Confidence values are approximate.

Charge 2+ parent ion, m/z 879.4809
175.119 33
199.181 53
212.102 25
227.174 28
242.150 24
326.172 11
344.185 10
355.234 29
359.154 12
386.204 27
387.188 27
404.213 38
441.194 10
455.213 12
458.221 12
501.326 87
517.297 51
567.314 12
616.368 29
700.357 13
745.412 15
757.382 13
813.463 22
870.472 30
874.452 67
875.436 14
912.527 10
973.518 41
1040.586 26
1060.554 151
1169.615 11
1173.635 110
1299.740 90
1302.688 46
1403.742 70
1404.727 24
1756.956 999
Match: LLQTELSVEEVIQEK
Posterior probability: 99%
PTMs: none
Formula: C77H132N18O28
Theoretical neutral mass: 1756.9458 Da
Error: +0.8 ppm
Bond coverage: 11 of 14
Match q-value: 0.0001
Neutral mass: 1756.947 Da
Order taken from the database: Q13-K15
Fragment annotation:
ion	m/z
a2	199.181
b2	227.174
b3	355.234
int. QTE	359.154
y3-18	386.204
y3-17	387.188
y3	404.213
y4	517.297
b5-18	567.314
y5	616.368
y6	745.412
y13-18^2+	757.382
p-18^2+	870.472
y7	874.452
y8	973.518
y9	1060.554
y10	1173.635
y11	1302.688
y12	1403.742

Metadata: The study covers Spodoptera frugiperda and Trichoplusia ni. Conditions of this sample: strain: High Five; material: cells; extract: tryptic peptides, high pH reversed-phase prefractionated; method: MaxQuant Andromeda peak list, HCD FTMS. Peptides were generated by digestion with trypsin. Processing: isotope clusters collapsed and converted to charge 1; other peaks left as measured.